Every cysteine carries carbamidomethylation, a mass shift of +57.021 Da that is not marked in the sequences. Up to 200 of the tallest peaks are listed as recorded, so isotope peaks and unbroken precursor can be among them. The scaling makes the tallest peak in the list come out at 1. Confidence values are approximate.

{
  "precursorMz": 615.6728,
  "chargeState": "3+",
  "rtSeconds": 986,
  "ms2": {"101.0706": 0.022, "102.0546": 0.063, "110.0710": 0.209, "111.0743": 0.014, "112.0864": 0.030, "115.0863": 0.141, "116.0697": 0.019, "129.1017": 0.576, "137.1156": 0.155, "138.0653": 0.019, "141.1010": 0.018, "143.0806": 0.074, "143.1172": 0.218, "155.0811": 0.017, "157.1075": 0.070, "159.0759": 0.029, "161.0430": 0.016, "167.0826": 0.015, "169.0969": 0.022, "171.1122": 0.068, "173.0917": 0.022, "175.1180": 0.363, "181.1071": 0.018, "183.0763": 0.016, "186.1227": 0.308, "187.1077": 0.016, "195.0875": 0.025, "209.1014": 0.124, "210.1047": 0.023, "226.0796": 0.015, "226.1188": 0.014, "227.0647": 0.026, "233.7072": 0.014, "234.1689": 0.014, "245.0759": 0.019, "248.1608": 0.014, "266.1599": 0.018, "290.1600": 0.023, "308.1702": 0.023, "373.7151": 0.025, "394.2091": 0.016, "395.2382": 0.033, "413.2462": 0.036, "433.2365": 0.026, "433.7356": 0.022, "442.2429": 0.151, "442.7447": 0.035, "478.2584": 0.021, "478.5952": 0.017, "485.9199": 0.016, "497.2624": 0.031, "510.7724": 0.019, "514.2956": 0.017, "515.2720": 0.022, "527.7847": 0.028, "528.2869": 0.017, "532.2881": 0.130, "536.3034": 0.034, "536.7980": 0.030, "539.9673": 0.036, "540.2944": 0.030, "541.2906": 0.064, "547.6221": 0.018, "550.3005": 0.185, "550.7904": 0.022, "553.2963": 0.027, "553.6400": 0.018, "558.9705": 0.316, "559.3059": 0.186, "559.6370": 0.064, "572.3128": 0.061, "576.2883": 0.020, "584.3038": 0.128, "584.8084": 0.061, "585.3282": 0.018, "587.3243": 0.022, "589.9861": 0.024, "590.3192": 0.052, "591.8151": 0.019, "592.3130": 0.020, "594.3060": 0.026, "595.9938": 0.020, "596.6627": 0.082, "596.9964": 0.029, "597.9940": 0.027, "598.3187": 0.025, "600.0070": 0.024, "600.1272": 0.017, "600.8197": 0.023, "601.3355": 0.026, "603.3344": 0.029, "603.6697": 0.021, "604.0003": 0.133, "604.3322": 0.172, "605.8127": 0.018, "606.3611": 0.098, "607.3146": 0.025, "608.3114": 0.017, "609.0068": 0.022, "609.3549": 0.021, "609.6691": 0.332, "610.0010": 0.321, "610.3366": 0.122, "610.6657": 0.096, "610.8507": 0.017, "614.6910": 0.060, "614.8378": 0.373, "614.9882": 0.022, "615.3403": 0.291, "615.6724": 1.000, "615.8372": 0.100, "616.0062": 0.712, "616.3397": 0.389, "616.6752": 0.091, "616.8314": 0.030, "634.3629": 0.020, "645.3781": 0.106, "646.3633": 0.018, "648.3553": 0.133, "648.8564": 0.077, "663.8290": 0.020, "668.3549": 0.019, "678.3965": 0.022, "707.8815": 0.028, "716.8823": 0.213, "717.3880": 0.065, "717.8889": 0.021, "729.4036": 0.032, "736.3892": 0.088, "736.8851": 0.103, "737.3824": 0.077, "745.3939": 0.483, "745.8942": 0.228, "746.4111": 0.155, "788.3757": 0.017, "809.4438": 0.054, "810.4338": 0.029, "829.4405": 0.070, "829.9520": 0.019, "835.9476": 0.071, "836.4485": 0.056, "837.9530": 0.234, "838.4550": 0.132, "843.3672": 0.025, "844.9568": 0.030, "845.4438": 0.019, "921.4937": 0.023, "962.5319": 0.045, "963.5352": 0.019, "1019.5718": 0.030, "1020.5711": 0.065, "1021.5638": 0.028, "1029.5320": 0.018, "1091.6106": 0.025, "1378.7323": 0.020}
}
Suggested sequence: GLGKGHKFHHTIGGSRR [almost certain]
Mods: none
Precursor mass error: -3.5 ppm
Share of listed intensity explained: 66%
Source protein: Large ribosomal subunit protein eL15 (RPL15, P61313)
Residues: 173-189
Protein's organism: Homo sapiens
Order not shown by the fragments: G13-R16
Peaks accounted for: [(615.6724, "parent(3+)"), (616.0062, "parent(3+) M+1"), (745.3939, "y13(2+)"), (616.3397, "parent(3+) M+2"), (175.1180, "y1"), (609.6691, "parent-H2O(3+)"), (610.0010, "parent-H2O(3+) M+1"), (558.9705, "y15(3+)"), (186.1227, "internal GK"), (837.9530, "y15(2+)"), (745.8942, "y13(2+) M+1"), (143.1172, "a2"), (716.8823, "y12(2+)"), (110.0710, "imm H"), (559.3059, "y15(3+) M+1"), (550.3005, "b6"), (442.2429, "y8(2+)"), (648.3553, "y11(2+)"), (838.4550, "y15(2+) M+1"), (532.2881, "y5"), (584.3038, "y10(2+)"), (610.3366, "parent-H2O(3+) M+2"), (645.3781, "y6"), (736.8851, "y13-NH3(2+)"), (610.6657, "parent-H2O(3+) M+3"), (616.6752, "parent(3+) M+3"), (736.3892, "y13-H2O(2+)"), (596.6627, "y16(3+)"), (648.8564, "y11(2+) M+1"), (737.3824, "y13-NH3(2+) M+1"), (835.9476, "b16(2+)"), (157.1075, "y1-H2O"), (829.4405, "y15-NH3(2+)"), (171.1122, "b2"), (717.3880, "y12(2+) M+1"), (541.2906, "b10-H2O(2+)"), (559.6370, "y15(3+) M+2"), (584.8084, "y10(2+) M+1"), (836.4485, "b16(2+) M+1"), (809.4438, "y14(2+)"), (962.5319, "b9"), (413.2462, "b5"), (442.7447, "y8(2+) M+1"), (395.2382, "b5-H2O"), (729.4036, "y7-NH3"), (112.0864, "imm R-NH3"), (596.9964, "y16(3+) M+1"), (707.8815, "y12-H2O(2+)"), (433.2365, "y8-H2O(2+)"), (373.7151, "y7(2+)"), (195.0875, "internal GH"), (600.8197, "b11(2+)"), (515.2720, "y5-NH3"), (678.3965, "b7"), (433.7356, "y8-H2O(2+) M+1"), (717.8889, "y12(2+) M+2"), (592.3130, "b11-NH3(2+)"), (963.5352, "b9 M+1"), (591.8151, "b11-H2O(2+)"), (510.7724, "y9(2+)"), (266.1599, "internal HK"), (111.0743, "imm H M+1")]

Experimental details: Sampled organism(s): Homo sapiens. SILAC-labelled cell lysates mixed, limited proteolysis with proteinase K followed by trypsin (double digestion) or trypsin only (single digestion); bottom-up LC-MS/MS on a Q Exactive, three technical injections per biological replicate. Sample details: material: cell lysate; method: SILAC, Q Exactive; silac pair: MCF-10A vs MCF-7. The proteins were cleaved with trypsin. Peptides were fragmented with HCD.